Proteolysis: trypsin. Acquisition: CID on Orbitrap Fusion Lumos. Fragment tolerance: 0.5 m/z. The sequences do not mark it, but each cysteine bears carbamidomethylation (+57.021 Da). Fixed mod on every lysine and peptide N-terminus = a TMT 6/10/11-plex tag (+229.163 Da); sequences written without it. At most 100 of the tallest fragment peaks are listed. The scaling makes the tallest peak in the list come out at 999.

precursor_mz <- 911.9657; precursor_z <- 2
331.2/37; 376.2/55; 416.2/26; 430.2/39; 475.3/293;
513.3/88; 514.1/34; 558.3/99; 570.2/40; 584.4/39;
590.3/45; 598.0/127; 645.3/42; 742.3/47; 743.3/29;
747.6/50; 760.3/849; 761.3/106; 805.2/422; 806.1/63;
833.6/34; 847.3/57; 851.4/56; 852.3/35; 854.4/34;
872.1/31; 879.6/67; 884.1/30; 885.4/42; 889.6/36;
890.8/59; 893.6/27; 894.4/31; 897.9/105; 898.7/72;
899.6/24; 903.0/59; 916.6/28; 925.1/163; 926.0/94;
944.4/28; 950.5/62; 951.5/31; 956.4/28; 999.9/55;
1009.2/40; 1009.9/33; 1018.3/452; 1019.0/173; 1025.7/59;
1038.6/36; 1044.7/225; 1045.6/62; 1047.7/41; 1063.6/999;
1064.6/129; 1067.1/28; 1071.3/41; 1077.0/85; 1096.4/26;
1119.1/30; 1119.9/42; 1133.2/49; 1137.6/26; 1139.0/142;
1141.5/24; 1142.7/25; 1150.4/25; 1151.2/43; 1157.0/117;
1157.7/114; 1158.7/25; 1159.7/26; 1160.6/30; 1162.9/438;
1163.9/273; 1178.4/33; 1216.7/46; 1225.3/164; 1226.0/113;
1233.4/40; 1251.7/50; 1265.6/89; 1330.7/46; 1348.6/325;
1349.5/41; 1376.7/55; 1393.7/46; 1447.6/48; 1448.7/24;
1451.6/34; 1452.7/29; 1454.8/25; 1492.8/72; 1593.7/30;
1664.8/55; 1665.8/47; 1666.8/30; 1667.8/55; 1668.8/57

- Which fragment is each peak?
  376.2 is y1 +K | 475.3 is y2 +V | 590.3 is y3 +D | 879.6 is y5 +CE | 1063.6 is y7 +PS | 1178.4 is y8 +D | 1265.6 is y9 +S | 1393.7 is y10 +Q | 1492.8 is y11 +V | 331.2 is b1 +T | 430.2 is b2 +V | 558.3 is b3 +Q | 645.3 is b4 +S | 760.3 is b5 +D | 944.4 is b7 +PS | 1348.6 is b10 +CED | 1447.6 is b11 +V | 1160.6 is y8-H2O | 1376.7 is y10-NH3 | 742.3 is b5-H2O | 761.3 is b5 isotope | 1064.6 is y7 isotope | 1349.5 is b10 isotope | 1448.7 is b11 isotope

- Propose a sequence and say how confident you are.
  TVQSDPSCEDVK
Confidence: 99%

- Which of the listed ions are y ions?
  y1, y2, y3, y5, y7, y8, y9, y10 and y11.

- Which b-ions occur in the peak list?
  b1, b2, b3, b4, b5, b7, b10 and b11.

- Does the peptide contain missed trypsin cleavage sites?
  Zero.